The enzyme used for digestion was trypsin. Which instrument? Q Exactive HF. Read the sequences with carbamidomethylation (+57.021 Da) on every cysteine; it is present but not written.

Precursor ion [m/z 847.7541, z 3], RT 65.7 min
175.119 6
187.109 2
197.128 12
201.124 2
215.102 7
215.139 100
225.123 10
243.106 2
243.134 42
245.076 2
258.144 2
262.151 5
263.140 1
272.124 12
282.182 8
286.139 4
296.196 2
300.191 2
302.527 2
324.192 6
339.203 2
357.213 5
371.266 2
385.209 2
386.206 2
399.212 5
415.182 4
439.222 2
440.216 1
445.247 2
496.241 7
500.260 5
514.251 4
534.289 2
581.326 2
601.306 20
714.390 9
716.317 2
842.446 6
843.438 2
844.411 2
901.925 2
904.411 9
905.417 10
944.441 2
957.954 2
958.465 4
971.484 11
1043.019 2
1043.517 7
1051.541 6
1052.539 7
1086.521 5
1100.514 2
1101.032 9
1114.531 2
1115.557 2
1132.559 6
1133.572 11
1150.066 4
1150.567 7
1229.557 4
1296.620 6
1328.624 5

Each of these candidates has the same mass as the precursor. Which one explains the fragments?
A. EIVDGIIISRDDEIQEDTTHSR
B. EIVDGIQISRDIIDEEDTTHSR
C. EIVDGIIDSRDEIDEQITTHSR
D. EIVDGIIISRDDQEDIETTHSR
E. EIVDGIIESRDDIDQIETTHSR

Candidate C, EIVDGIIDSRDEIDEQITTHSR.

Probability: 99%
Assignments: y1 175.119; y2 262.151; y3 399.212; y4 500.260; y5 601.306; y6 714.390; y7 842.446; y8 971.484; y9 1086.521; y11 1328.624; y16²⁺ 957.954; y18²⁺ 1043.019; y19²⁺ 1100.514; y20²⁺ 1150.066; b2 243.134; b5 514.251; b2-H2O 225.123; b3-H2O 324.192; b4-H2O 439.222; b5-H2O 496.241; b16-H2O²⁺ 905.417; a2 215.139; internal-VD-CO 187.109; internal-VD 215.102; internal-DE 245.076; internal-VDG 272.124; internal-DGI 286.139; internal-IVDG 385.209; y20²⁺ iso1 1150.567